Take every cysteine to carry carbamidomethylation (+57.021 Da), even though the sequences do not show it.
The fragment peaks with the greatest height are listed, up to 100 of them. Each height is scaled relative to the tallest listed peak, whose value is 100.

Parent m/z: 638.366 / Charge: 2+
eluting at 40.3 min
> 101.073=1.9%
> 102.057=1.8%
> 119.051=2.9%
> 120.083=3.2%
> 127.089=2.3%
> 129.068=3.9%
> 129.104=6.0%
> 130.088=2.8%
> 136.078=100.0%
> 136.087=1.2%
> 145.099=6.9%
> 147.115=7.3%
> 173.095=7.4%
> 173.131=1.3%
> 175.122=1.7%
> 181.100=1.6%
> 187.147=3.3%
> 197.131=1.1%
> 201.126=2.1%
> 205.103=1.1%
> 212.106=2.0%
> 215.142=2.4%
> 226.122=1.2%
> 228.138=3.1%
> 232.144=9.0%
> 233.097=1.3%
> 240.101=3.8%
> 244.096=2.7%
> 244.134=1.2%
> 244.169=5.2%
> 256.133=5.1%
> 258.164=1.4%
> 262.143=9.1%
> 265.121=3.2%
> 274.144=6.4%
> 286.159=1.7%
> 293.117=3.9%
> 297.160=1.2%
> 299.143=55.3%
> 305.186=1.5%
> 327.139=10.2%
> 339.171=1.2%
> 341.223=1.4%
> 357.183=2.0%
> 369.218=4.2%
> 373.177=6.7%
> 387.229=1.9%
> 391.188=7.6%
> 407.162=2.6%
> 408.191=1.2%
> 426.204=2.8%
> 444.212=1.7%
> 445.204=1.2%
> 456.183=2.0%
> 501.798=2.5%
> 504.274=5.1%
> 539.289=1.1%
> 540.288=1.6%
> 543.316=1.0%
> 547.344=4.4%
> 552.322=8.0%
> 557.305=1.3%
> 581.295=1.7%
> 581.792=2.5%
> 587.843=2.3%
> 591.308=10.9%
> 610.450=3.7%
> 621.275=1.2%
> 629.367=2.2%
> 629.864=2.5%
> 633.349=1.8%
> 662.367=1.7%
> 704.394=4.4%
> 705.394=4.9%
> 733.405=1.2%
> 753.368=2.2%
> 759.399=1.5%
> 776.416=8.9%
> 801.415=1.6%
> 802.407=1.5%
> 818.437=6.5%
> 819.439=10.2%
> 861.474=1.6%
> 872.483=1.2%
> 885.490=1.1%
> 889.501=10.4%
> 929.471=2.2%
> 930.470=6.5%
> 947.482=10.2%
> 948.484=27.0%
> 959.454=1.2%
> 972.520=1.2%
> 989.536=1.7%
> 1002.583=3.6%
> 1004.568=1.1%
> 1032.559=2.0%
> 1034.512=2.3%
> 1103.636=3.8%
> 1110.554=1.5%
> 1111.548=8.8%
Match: TATLLNDRFPK (0.99)
Molecular formula: C57H94N16O17; Matched intensity: 21%; Backbone bonds with an ion: 10 of 10; Organism: Carnobacterium divergens
Peaks accounted for:
  147.12 y1
  244.17 y2
  547.34 y4
  662.37 y5
  776.42 y6
  889.50 y7
  1002.58 y8
  501.80 y8^2
  1103.64 y9
  552.32 y9^2
  587.84 y10^2
  173.10 b2
  274.14 b3
  387.23 b4
  885.49 b8
  1032.56 b9
  129.10 y1-H2O
  130.09 y1-NH3
  872.48 y7-NH3
  543.32 y9-H2O^2
  256.13 b3-H2O
  369.22 b4-H2O
  145.10 a2
  1004.57 a9
  120.08 imm F
Further peaks fit a co-eluting peptide: YYENLSIEDK (2+, m/z 637.31): y2 262.14, b2 327.14, y3 391.19, b3 456.18, y4 504.27, y5 591.31, y6 704.39, y7 818.44, y8 947.48, y9 1110.55

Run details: Sample details: material: bacterial cells; medium: meat simulation medium; time: exponential growth phase. Digested with trypsin. Precursors were fragmented using HCD; instrument: Q Exactive HF-X.